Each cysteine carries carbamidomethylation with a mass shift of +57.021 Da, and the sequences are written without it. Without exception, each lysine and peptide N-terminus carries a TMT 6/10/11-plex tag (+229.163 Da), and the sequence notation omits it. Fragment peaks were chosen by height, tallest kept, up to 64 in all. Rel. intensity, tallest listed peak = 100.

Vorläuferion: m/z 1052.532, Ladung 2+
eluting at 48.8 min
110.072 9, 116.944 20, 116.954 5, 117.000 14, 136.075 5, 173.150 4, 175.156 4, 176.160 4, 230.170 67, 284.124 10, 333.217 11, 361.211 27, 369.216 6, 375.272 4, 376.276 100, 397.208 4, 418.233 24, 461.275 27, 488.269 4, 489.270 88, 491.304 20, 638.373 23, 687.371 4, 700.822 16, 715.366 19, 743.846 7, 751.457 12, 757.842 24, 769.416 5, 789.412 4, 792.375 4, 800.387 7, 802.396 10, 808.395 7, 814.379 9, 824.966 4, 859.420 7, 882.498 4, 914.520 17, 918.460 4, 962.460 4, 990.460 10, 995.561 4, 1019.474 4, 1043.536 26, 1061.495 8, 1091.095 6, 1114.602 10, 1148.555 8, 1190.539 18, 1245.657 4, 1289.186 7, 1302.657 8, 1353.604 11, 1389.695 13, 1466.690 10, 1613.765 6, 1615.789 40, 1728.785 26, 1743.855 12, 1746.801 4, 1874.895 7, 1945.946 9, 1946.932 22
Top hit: MGAPESGMAEYLFDK - near certain
PTMs: only the fixed ones; Molecular formula: C88[13C]8H148N18[15N]2O28S2; Calculated mass: 2103.0422 Da; Share of listed intensity explained: 70%; Backbone bonds with an ion: 13 of 14; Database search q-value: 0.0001; Precursor neutral mass: 2103.049 Da
Labelled peaks: y1 at 376.28 | b3 at 489.27 | cleaved tag at 230.17 | y12 at 1615.79 | a3 at 461.28 | b1 at 361.21 | b14 at 1728.79 | b2 at 418.23 | y3 at 638.37 | y2 at 491.30 | b5 at 715.37 | b10 at 1190.54 | y5 at 914.52 | y10 at 1389.70 | y4 at 751.46 | y14 at 1743.86 | b11 at 1353.60 | a1 at 333.22 | y7 at 1114.60 | b12 at 1466.69 | b6 at 802.40 | b8 at 990.46 | b9 at 1061.50 | y9 at 1302.66 | b7 at 859.42 | y12^2 at 808.40 | b13 at 1613.77 | imm. Y at 136.08 | a5 at 687.37 | a8 at 962.46

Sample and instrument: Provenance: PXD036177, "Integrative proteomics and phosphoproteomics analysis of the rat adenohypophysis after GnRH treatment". Biological source: Rattus norvegicus. Protein digestion was performed with trypsin. Spectra were acquired by HCD fragmentation; the instrument was Q Exactive HF.